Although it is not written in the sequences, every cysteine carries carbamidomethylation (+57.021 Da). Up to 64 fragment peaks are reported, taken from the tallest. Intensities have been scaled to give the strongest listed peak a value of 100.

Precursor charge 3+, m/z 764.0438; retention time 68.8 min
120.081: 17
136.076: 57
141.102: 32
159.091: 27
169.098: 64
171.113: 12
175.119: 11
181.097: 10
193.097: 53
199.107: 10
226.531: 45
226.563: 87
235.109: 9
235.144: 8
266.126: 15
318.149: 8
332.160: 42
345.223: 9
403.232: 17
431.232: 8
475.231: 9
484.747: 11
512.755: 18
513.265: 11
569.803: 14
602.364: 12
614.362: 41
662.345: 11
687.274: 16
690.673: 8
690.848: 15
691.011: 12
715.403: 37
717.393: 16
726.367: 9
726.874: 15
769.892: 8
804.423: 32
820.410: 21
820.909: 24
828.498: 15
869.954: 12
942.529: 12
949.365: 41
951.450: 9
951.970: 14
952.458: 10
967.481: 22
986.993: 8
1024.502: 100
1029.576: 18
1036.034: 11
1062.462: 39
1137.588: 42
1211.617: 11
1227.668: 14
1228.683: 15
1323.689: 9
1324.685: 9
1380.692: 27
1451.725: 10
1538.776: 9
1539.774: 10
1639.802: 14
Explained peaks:
m/z 175.119: y1 +R
m/z 345.223: y3 +VA
m/z 602.364: y5 +EK
m/z 717.393: y6 +D
m/z 804.423: y7 +S
m/z 967.481: y8 +Y
m/z 1024.502: y9 +G
m/z 512.755: y9(2+)
m/z 1137.588: y10 +L
m/z 1323.689: y11 +W
m/z 662.345: y11(2+)
m/z 1380.692: y12 +G
m/z 690.848: y12(2+)
m/z 1451.725: y13 +A
m/z 726.367: y13(2+)
m/z 1538.776: y14 +S
m/z 769.892: y14(2+)
m/z 1639.802: y15 +T
m/z 820.410: y15(2+)
m/z 869.954: y16(2+) +V
m/z 986.993: y18(2+) +AY
m/z 318.149: b3 +GYP
m/z 193.097: a2
m/z 141.102: int(PA-CO)
m/z 169.098: int(PA)
m/z 171.113: int(LG)
m/z 235.109: int(AY)
m/z 332.160: int(YPA)
m/z 431.232: int(PAYV)
m/z 136.076: imm. Y
m/z 159.091: imm. W
m/z 726.874: y13(2+) 13C
m/z 820.909: y15(2+) 13C
m/z 1324.685: y11 13C
m/z 1539.774: y14 13C
Putative peptide: GYPAYVTSAGWLGYSDEKVAR
Assignment confidence: 0.99
Close rivals: -
PTMs: none
Molecular formula: C105H152N26O32
Calculated monoisotopic mass: 2289.1066 Da
Backbone bonds with an ion: 15 of 20
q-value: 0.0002
Protein: L-fuconate dehydratase (FOMPIDRAFT_1056027, S8DII5)
Position in protein: 183-203
Neutral mass: 2289.110 Da
Residues whose order the peaks leave open: G1-P3, A4-Y5, E17-K18, V19-A20

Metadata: The sample was taken from Fomitopsis pinicola. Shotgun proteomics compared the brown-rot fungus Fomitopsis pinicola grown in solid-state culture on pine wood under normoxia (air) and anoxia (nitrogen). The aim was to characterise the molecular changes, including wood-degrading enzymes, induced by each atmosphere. Digestion protease: trypsin. The instrument used was Orbitrap Exploris 480.